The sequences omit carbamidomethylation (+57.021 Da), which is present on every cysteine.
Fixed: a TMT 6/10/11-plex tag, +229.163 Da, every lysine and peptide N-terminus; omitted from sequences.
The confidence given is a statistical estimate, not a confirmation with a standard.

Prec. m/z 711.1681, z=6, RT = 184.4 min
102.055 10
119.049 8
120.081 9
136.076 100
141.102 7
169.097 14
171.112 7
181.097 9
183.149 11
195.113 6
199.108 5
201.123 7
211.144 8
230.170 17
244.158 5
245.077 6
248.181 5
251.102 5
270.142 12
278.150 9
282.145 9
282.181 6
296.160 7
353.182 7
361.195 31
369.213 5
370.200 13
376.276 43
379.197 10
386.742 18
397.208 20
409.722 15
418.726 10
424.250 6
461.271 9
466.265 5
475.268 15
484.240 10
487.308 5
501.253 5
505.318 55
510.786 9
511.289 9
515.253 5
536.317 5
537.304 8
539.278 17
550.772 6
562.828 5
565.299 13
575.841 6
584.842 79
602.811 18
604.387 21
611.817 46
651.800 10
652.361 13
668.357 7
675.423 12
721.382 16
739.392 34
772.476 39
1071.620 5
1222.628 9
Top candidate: GHDLSPLASDILTNTS[Phospho]GS[Phospho]MDEGDDYLPPTTPAVEK, doubtful; GHDLSPLASDILT[Phospho]NTS[Phospho]GSMDEGDDYLPPTTPAVEK, doubtful; GHDLSPLASDILTNT[Phospho]SGS[Phospho]MDEGDDYLPPTTPAVEK, doubtful; GHDLSPLASDILT[Phospho]NTSGS[Phospho]MDEGDDYLPPTTPAVEK, doubtful
Too few site-determining ions to place the modification firmly.
Precursor neutral mass: 4260.965 Da
Assignments (top candidate):
y1+	376.276
y2+	505.318
y3+	604.387
y4+	675.423
y5+	772.476
y5++	386.742
y8+	1071.620
y8++	536.317
y9++	584.842
b2+	424.250
b3+	539.278
b3++	270.142
b4+	652.361
b5+	739.392
b5++	370.200
b6++	418.726
b7++	475.268
b8++	510.786
b10+	1222.628
b10++	611.817
b11++	668.357
y2-H2O+	487.308
y2-H2O++	244.158
y9-H2O++	575.841
b5-H2O+	721.382
b5-H2O++	361.195
b6-H2O++	409.722
b7-H2O++	466.265
b10-H2O++	602.811
int(PA-CO)	141.102
int(PA)	169.097
int(AV)	171.112
int(PT-H2O)	181.097
int(PL-CO)	183.149
int(PP)	195.113
int(PT)	199.108
int(LS)	201.123
int(PL)	211.144
int(DE)	245.077
int(PPT-H2O)	278.150
int(PLA)	282.181
int(PPT)	296.160
int(SPLA)	369.213
int(PPTT)	397.208
int(PLASD)	484.240
int(PPTTPA)	565.299
imm. E	102.055
imm. Y	136.076
intact tag	230.170
b8++ 13C	511.289

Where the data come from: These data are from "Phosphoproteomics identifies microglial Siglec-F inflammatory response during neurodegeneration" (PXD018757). The sample material stems from Mus musculus. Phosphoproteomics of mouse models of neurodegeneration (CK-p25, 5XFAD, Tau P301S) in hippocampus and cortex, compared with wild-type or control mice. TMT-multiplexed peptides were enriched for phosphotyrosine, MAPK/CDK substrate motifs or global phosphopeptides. Experimental condition: method: TMT labelled, phosphopeptide enrichment, LC-MS/MS. Cleavage enzyme: trypsin. The experiment used HCD for fragmentation.